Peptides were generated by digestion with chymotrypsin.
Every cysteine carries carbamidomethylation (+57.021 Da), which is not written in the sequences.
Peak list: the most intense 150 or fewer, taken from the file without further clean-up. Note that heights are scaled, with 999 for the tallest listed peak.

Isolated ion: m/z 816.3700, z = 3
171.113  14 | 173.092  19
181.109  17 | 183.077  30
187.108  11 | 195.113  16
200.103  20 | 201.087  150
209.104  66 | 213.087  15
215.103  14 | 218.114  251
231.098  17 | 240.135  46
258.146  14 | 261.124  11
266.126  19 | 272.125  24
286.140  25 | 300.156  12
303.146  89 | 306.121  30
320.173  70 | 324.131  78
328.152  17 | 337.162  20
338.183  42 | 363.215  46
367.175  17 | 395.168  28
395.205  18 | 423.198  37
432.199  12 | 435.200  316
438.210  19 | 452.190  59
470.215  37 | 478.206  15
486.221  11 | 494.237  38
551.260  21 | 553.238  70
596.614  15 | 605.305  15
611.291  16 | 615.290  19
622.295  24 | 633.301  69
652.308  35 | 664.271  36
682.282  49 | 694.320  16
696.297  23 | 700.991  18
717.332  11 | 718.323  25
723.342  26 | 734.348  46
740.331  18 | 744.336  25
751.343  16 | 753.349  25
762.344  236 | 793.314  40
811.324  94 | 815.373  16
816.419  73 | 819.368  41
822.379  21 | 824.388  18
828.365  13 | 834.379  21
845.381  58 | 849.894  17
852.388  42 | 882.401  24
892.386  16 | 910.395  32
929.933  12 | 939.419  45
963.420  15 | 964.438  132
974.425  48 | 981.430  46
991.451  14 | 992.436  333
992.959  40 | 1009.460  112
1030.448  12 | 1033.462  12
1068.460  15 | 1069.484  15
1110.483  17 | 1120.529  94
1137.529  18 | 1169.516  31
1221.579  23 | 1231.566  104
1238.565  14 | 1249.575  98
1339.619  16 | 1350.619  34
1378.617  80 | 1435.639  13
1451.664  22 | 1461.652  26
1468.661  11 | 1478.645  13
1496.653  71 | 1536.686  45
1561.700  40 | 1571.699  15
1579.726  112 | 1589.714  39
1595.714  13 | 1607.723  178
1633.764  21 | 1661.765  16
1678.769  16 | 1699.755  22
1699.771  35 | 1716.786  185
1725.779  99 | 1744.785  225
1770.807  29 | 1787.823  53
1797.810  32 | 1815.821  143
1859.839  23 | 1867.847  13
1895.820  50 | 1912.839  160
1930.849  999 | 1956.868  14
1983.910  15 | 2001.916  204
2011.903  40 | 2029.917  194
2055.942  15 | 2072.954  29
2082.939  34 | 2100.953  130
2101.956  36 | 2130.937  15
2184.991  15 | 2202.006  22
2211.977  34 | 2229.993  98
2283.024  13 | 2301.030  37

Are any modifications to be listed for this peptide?
Negative.

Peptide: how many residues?
It contains 22 residues.

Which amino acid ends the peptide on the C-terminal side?
That is glutamine (Q).

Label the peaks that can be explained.
int VA 171.113, int AH-CO 181.109, int DV-CO 187.108, y2-H2O+ 200.103, y2-NH3+ 201.087, int AH 209.104, int DP 213.087, int DV 215.103, y2+ 218.114, int TE 231.098, int EK-H2O 240.135, int EK 258.146, int GAH 266.126, int AEA 272.125, int ADV 286.140, int VAE 300.156, b2-NH3+ 303.146, b2+ 320.173, int HAD 324.131, int PTE 328.152, int GAHA 337.162, int TGAH 367.175, int AHAD 395.168, b7-H2O++ 423.198, b7++ 432.199, b3+ 435.200, a5+ 605.305, b5-H2O+ 615.290, b5+ 633.301, a6+ 734.348, b12++ 740.331, b6-H2O+ 744.336, b6+ 762.344, y8-H2O+ 822.379, y16-H2O++ 834.379, b7-H2O+ 845.381, a8+ 964.438, b8-H2O+ 974.425, b8+ 992.436, y11+ 1069.484, b9+ 1120.529, a10+ 1221.579, b10-H2O+ 1231.566, b10+ 1249.575, a11+ 1350.619, b11+ 1378.617, b12-H2O+ 1461.652, b13+ 1536.686, a14+ 1579.726, b14-H2O+ 1589.714, b14+ 1607.723, a15+ 1716.786, b15+ 1744.785, a16+ 1787.823, b16-H2O+ 1797.810, b16+ 1815.821, b17-H2O+ 1912.839, b17+ 1930.849, a18+ 2001.916, b18-H2O+ 2011.903, b18+ 2029.917, a19+ 2072.954, b19-H2O+ 2082.939, b19+ 2100.953, b19+ M+1 2101.956, a20+ 2202.006, b20-H2O+ 2211.977, b20+ 2229.993, b21-H2O+ 2283.024, b21+ 2301.030

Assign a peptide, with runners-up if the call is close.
{"YRDPTETEKEETGAHADVAEAQ": "99%"}